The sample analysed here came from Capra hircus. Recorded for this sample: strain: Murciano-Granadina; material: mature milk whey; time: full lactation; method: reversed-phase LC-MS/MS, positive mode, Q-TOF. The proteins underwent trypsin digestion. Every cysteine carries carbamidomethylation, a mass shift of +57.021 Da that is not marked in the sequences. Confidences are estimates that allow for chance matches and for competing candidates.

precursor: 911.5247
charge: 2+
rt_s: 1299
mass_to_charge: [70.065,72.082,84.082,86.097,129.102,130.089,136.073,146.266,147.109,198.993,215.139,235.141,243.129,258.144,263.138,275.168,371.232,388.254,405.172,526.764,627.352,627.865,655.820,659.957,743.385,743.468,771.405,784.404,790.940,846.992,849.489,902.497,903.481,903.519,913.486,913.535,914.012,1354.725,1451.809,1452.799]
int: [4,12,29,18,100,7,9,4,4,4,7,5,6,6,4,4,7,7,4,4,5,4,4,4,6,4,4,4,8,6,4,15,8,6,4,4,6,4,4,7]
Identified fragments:
70.07 immonium P
86.10 immonium L/I
129.10 y1-H2O
130.09 y1-NH3
215.14 a2
258.14 y2-NH3
275.17 y2
371.23 b3
388.25 y3
627.35 y11²⁺
743.47 y6
846.99 y15²⁺
902.50 p-H2O²⁺
1451.81 y13
Peptide call: ELKPTPEGNLEILLQK (prob. 0.85)
Mods: none; Chemical formula: C82H140N20O26; Intensity explained: 55%; Bond coverage: 6 of 15; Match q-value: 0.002